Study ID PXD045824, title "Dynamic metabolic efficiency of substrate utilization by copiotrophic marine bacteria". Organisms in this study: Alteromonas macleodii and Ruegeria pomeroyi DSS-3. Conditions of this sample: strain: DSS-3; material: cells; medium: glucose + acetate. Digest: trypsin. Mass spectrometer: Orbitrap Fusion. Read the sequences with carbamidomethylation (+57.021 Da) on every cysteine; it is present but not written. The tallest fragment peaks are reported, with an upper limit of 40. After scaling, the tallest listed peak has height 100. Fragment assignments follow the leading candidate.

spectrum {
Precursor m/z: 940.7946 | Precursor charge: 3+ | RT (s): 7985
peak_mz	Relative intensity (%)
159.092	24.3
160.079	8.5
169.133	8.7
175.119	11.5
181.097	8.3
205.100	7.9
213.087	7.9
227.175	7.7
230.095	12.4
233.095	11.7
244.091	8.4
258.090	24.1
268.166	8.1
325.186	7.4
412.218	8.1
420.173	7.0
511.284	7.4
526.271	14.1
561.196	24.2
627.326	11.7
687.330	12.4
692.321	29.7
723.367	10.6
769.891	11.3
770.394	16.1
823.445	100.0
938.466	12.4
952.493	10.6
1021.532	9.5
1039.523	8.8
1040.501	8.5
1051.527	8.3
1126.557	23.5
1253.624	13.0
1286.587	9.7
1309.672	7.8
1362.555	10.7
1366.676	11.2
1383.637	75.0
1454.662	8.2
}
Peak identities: y1 +R at 175.119 | y4 +GFF at 526.271 | y5 +T at 627.326 | y7 +PV at 823.445 | y8 +D at 938.466 | y9 +T at 1039.523 | y10 +S at 1126.557 | y11 +C at 1286.587 | y12 +P at 1383.637 | y12²⁺ at 692.321 | y13 +A at 1454.662 | b2 +MT at 233.095 | b13 at 1253.624 | b10-NH3 at 1051.527 | a2 at 205.100 | internal PD at 213.087 | internal PC-CO at 230.095 | internal PC at 258.090 | internal PSLN at 412.218 | internal PSLNV at 511.284 | internal PCSTD at 561.196
Peptide: MTPDPSLNVLGGALAPCSTDPVTGFFR, probability 90%
Bonds covered: 12 of 26
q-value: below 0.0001
Source protein: DUF2237 domain-containing protein (SPO0809, Q5LV93)
Organism: Ruegeria pomeroyi
Observed mass: 2819.362 Da
Order not fixed by the main ion series: M1-T2, P3-A13, P21-V22, G24-F26